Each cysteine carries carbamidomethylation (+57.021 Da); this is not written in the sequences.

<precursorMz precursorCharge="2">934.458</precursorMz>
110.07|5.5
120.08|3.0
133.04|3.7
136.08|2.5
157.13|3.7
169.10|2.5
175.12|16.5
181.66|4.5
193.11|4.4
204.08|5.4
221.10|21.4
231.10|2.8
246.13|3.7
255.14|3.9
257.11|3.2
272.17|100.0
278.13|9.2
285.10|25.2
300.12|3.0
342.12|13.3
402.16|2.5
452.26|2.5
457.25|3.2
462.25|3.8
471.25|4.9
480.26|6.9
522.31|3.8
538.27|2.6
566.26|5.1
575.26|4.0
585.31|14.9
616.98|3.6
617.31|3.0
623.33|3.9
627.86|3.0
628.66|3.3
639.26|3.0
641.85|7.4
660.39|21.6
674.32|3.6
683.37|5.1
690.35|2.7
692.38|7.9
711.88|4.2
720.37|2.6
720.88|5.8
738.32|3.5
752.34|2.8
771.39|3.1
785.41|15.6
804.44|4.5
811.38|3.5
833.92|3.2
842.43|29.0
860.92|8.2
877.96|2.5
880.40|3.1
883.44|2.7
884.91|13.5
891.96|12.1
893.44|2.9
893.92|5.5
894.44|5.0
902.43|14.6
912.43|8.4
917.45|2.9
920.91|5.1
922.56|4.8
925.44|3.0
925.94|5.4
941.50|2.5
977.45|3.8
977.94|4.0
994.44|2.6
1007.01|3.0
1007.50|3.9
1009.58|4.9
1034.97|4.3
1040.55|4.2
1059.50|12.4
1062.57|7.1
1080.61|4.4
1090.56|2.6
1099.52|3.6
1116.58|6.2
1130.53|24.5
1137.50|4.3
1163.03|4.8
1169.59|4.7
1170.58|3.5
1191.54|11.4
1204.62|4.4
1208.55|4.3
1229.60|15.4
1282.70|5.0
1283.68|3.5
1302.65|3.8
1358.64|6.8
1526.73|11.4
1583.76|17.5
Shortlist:
- AEIDHWQNVDPALFGR (90%)
Mods: none
Formula: C84H122N24O25
Matched intensity: 12%
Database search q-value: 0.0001
Organism: Mycobacterium tuberculosis
Order not shown by the fragments: A1-D4, V9-D10, P11-G15
Identified fragments: H immonium 110.07 | F immonium 120.08 | y1 175.12 | a5 538.27 | b5 566.26 | y6 660.39 | y12²⁺ 720.37 | b6 752.34 | b7 880.40 | precursor-H2O²⁺ 925.44 | precursor-NH3²⁺ 925.94 | b8 994.44 | y10 1116.58 | b10 1208.55 | y11 1302.65
Probable co-eluting peptide: M(+15.99)HGPAEVAFTCELFSR/2 at m/z 934.43, with b2 285.10 | b3 342.12 | y4 522.31 | b6 639.26 | y6 811.38 | y7 912.43 | y8 1059.50 | y9 1130.53 | y10 1229.60 | y11 1358.64 | y13 1526.73 | y14 1583.76

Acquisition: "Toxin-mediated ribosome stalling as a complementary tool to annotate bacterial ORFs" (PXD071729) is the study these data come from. organism=Mycobacterium tuberculosis H37Rv. Enzyme used for proteolysis: trypsin. Instrument: Orbitrap Eclipse.